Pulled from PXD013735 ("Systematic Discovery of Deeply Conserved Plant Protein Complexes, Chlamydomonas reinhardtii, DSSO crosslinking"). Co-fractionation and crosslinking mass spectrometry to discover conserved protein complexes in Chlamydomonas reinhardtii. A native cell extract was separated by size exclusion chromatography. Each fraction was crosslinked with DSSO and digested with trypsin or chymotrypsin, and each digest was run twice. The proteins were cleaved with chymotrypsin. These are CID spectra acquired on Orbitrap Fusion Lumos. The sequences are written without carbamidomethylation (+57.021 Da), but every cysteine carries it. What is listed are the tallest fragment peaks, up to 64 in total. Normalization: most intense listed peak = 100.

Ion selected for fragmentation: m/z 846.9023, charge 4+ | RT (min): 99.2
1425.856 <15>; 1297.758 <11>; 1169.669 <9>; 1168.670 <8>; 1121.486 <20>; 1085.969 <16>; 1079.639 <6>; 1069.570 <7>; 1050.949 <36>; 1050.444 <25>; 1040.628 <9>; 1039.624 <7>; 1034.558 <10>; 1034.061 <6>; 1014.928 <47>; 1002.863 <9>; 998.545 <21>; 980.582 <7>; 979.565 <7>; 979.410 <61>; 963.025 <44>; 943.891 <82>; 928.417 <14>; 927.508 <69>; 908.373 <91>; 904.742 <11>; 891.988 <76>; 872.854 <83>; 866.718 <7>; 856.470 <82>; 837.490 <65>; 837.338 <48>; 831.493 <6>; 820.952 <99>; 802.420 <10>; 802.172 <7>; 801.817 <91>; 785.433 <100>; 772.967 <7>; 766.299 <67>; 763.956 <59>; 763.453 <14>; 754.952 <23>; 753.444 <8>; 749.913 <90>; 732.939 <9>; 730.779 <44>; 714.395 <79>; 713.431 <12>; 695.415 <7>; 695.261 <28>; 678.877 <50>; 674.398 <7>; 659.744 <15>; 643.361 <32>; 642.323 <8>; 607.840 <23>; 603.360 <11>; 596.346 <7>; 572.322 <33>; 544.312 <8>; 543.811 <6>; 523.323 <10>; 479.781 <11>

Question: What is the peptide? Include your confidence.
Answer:
1) LEEDEEDEEEAAAAAAAAAAAAAAGAGAGRAPALRF, probability 0.99

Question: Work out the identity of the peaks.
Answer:
603.36 → y5
674.40 → y6
479.78 → y9²⁺
543.81 → y11²⁺
572.32 → y12²⁺
607.84 → y13²⁺
643.36 → y14²⁺
678.88 → y15²⁺
714.40 → y16²⁺
749.91 → y17²⁺
785.43 → y18²⁺
820.95 → y19²⁺
856.47 → y20²⁺
891.99 → y21²⁺
927.51 → y22²⁺
963.03 → y23²⁺
998.55 → y24²⁺
1034.06 → y25²⁺
544.31 → y11²⁺ iso1
1034.56 → y25²⁺ iso1